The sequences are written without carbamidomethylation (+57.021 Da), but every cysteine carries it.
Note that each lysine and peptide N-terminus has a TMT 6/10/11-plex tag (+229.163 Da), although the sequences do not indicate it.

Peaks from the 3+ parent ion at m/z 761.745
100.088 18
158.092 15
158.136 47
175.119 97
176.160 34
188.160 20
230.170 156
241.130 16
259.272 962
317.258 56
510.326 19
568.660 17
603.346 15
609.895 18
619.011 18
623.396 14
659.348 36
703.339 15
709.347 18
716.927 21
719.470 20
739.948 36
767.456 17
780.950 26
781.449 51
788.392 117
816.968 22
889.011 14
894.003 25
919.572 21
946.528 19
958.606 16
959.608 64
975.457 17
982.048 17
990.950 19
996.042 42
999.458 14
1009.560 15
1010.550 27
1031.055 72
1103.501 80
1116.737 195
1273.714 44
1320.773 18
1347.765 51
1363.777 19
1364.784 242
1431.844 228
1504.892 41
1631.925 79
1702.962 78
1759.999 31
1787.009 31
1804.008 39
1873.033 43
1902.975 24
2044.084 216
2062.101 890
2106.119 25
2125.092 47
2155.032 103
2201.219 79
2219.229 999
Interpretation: GKKDEADEAATSAM[+15.9949]R
Confidence in the match: 0.90
PTMs: oxidation on M14 | Formula: C86[13C]12H166N23[15N]3O33S | Intensity explained: 21% | From protein: Fructose-1,6-bisphosphatase class 2 (glpX, Q03224) | Protein positions: 27-41 | Protein's organism: Bacillus subtilis
Fragment annotation:
100.088 18 ?
158.092 15 y1-NH3
158.136 47 ?
175.119 97 y1
176.160 34 ?
188.160 20 ?
230.170 156 intact tag
241.130 16 ?
259.272 962 ?
317.258 56 ?
510.326 19 ?
568.660 17 ?
603.346 15 ?
609.895 18 ?
619.011 18 ?
623.396 14 b5(2+)
659.348 36 y7-CH4SO
703.339 15 ?
709.347 18 ?
716.927 21 ?
719.470 20 ?
739.948 36 ?
767.456 17 ?
780.950 26 b8(2+)
781.449 51 ?
788.392 117 y8-CH4SO
816.968 22 ?
889.011 14 ?
894.003 25 b11-NH3(2+)
919.572 21 ?
946.528 19 ?
958.606 16 ?
959.608 64 ?
975.457 17 ?
982.048 17 ?
990.950 19 ?
996.042 42 ?
999.458 14 ?
1009.560 15 ?
1010.550 27 ?
1031.055 72 ?
1103.501 80 y11-CH4SO
1116.737 195 b4
1273.714 44 ?
1320.773 18 ?
1347.765 51 ?
1363.777 19 ?
1364.784 242 ?
1431.844 228 b7
1504.892 41 ?
1631.925 79 b9
1702.962 78 b10
1759.999 31 ?
1787.009 31 ?
1804.008 39 b11
1873.033 43 b12-H2O
1902.975 24 ?
2044.084 216 ?
2062.101 890 ?
2106.119 25 ?
2125.092 47 ?
2155.032 103 ?
2201.219 79 ?
2219.229 999 ?

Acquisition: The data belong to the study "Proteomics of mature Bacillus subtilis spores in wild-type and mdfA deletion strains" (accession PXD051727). Taxonomy: Bacillus subtilis PY79. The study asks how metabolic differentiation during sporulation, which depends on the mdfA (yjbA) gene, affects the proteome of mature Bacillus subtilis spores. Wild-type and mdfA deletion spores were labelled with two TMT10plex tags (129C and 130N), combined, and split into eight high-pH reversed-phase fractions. Conditions of this sample: strain: PY79; material: mature spores; extract: high pH reversed-phase peptide fraction; fraction: 3. Digest: trypsin. For these measurements the instrument was Orbitrap Fusion.